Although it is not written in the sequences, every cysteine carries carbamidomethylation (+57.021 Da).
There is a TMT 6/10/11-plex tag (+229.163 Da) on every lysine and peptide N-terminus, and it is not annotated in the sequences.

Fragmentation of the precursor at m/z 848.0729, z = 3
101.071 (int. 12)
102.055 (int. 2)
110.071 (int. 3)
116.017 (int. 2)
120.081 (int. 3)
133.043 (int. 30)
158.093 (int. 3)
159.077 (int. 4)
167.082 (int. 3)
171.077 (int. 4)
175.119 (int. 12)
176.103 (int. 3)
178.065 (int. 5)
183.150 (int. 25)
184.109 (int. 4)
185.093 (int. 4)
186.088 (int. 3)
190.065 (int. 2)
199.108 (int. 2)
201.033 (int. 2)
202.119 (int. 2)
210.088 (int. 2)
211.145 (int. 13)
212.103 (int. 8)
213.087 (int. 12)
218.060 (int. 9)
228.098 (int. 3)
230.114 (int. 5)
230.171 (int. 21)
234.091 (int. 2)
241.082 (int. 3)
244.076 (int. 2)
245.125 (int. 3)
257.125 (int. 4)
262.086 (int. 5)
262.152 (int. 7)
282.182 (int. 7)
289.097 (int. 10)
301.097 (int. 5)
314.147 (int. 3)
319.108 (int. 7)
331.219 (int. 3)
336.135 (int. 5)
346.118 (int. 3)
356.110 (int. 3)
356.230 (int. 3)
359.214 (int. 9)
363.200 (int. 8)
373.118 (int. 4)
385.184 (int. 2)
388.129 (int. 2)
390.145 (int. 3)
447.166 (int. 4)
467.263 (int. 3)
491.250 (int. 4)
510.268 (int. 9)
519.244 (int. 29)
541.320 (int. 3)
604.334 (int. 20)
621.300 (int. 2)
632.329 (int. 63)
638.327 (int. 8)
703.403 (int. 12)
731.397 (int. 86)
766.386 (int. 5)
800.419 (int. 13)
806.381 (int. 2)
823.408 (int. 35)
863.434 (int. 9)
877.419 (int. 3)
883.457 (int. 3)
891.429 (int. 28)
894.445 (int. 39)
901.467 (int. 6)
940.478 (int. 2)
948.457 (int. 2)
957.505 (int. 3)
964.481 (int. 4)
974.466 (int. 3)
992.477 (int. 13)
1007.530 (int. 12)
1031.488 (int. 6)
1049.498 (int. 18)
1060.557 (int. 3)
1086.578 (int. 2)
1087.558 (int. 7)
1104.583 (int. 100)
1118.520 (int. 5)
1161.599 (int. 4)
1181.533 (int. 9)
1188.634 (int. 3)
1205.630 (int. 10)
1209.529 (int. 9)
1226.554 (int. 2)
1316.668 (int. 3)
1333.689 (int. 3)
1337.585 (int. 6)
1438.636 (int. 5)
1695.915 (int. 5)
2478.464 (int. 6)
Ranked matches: {"ECLVCTGCQTPLAGQQFTSR": "secure"}
PTMs: only the fixed ones
Elemental formula: C102[13C]4H173N30[15N]O35S3
Matched intensity: 87%
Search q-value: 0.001
Protein: Four and a half LIM domains protein 3 (FHL3, Q13643)
Residues: 184-203
Residues whose order the peaks leave open: none
Explained peaks:
mz,ion
101.07,Imm-Q
102.06,Imm-E
120.08,Imm-F
133.04,Imm-C(cam)
158.09,y1-NH3
159.08,TG internal
175.12,y1
183.15,PL-CO internal
186.09,GQ internal
190.07,GC-CO internal
199.11,TP internal
202.12,QT-CO internal
211.15,PL internal
212.10,QT-H2O internal
218.06,GC internal
230.11,QT internal
230.17,intact tag
234.09,CT-CO internal
244.08,CT-H2O internal
245.13,y2-NH3
257.13,QQ internal
262.09,CT internal
262.15,y2
282.18,PLA internal
289.10,CQ internal
301.10,CTG-H2O internal
314.15,GQQ internal
319.11,CTG internal
331.22,a1
346.12,GCQ internal
359.21,b1
363.20,y3
385.18,AGQQ internal
390.15,CQT internal
447.17,TGCQ internal
467.26,PLAGQ internal
491.25,a2
510.27,y4
519.24,b2
604.33,a3
621.30,y5-NH3
632.33,b3
638.33,y5
703.40,a4
731.40,b4
766.39,y6
806.38,y7-NH3
823.41,y7
863.43,a5
877.42,y8-NH3
891.43,b5
894.45,y8
964.48,a6
974.47,b6-H2O
992.48,b6
1007.53,y9
1031.49,b7-H2O
1049.50,b7
1086.58,y10-H2O
1087.56,y10-NH3
1104.58,y10
1181.53,a8
1205.63,y11
1209.53,b8
1316.67,y12-NH3
1333.69,y12
1337.59,b9
1438.64,b10

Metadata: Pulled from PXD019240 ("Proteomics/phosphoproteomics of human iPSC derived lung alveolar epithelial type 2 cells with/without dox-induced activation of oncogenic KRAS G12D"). Sample from Homo sapiens. Experimental condition: strain: iPSC line with NKX2-1 GFP and SFTPC tdTomato reporters; material: iPSC-derived alveolar epithelial type 2 cells; genotype: doxycycline-inducible KRAS G12D in AAVS1; extract: whole proteome; tmt mix: doxycycline vs vehicle. The peptides come from proteins digested with trypsin. Measurements were performed with Q Exactive HF-X as the instrument. Multiply charged fragments may be listed at their singly charged m/z, since the data were charge-deconvoluted.